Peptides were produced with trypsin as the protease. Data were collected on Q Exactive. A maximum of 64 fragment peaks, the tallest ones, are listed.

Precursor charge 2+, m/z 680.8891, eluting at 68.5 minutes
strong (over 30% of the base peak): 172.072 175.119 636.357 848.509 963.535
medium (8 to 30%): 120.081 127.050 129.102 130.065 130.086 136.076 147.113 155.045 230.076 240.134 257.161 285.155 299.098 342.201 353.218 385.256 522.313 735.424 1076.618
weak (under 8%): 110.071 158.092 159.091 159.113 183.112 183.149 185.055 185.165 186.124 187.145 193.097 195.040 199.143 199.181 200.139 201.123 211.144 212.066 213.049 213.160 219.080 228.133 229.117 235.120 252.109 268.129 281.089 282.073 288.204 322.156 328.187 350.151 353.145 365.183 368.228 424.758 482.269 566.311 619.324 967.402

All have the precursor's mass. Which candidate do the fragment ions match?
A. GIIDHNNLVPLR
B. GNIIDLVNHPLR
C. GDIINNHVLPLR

Option: B; peptide: GNIIDLVNHPLR. How many b and y ions match? 3 for A, 13 for B and 5 for C.

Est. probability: 99%
Fragment matches: imm H at 110.071; b2-NH3 at 155.045; y1-NH3 at 158.092; b2 at 172.072; y1 at 175.119; int. PL-CO at 183.149; int. LV-CO at 185.165; int. NI-CO at 200.139; int. ID-CO at 201.123; int. PL at 211.144; int. LV at 213.160; int. NI at 228.133; int. ID at 229.117; int. HP at 235.120; int. NH at 252.109; a3 at 257.161; b3-NH3 at 268.129; b3 at 285.155; y2 at 288.204; int. DLV at 328.187; int. IID at 342.201; y3-NH3 at 368.228; y3 at 385.256; y7++ at 424.758; y8++ at 482.269; y4 at 522.313; y5 at 636.357; y6 at 735.424; y7 at 848.509; y8 at 963.535; y9 at 1076.618